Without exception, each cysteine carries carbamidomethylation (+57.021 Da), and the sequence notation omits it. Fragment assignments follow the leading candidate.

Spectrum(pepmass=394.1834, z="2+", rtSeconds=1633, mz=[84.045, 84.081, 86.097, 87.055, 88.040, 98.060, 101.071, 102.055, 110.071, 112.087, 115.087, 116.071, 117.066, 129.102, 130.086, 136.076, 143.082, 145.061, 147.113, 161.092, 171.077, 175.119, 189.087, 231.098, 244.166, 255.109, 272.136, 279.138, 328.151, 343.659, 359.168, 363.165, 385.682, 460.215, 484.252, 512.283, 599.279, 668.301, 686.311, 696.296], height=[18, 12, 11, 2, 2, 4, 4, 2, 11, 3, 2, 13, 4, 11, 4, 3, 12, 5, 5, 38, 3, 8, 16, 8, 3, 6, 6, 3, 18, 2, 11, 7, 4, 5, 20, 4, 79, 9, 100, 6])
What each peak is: 231.098: y2, 328.151: y3, 484.252: y4, 599.279: y5, 686.311: y6, 343.659: y6^2, 189.087: b2, 460.215: b4, 279.138: b5^2, 668.301: y6-18, 171.077: b2-18, 161.092: a2, 272.136: internal DR, 359.168: internal SDR, 88.040: imm D, 112.087: imm R-17
Assignment: TSDRPPD, probability 99%
Calculated mass: 786.3508 Da; Mass error: +1.8 ppm; Matched intensity: 67%; Bond coverage: 5 of 6; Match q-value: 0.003; Species: Homo sapiens; Termini: one end was not made by the enzyme; Order not fixed by the main ion series: P6-D7

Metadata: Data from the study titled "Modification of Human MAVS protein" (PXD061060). The sample was obtained from Homo sapiens. Sample conditions: strain: HEK293; material: immunoprecipitated MAVS protein gel band; genotype: MAVS overexpression (plasmid transfection); time: 24 h after transfection; extract: MAVS immunoprecipitation, in-gel trypsin digest. Proteins were subjected to digestion with trypsin. Instrument = Orbitrap Exploris 480; fragmentation = HCD.